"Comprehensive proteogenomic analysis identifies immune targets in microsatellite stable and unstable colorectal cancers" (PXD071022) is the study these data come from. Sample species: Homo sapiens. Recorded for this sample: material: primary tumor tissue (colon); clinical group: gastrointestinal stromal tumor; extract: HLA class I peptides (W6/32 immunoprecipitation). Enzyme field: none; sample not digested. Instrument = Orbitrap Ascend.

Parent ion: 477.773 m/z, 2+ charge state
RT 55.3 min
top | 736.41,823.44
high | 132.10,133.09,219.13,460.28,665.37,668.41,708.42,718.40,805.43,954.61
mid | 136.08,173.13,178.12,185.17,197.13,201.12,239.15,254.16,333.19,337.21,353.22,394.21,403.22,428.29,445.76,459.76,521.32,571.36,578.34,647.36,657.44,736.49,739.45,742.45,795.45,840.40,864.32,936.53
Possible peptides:
#1 RPPGLGSASL | very strong
Modifications: none
Formula: C41H71N13O13
Calculated mass: 953.5294 Da
Cleavages seen: 6 of 9
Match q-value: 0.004
Neutral mass: 953.531 Da
Residues the ladder does not order: R1-P2, P3-L5
Peak assignments: 132.10 = y1; 219.13 = y2; 254.16 = b2; 521.32 = b5; 578.34 = b6; 665.37 = b7; 333.19 = b7^2+; 736.41 = b8; 823.44 = b9; 201.12 = y2-H2O; 647.36 = b7-H2O; 718.40 = b8-H2O; 805.43 = b9-H2O; 403.22 = b9-H2O^2+; 708.42 = a8; 795.45 = a9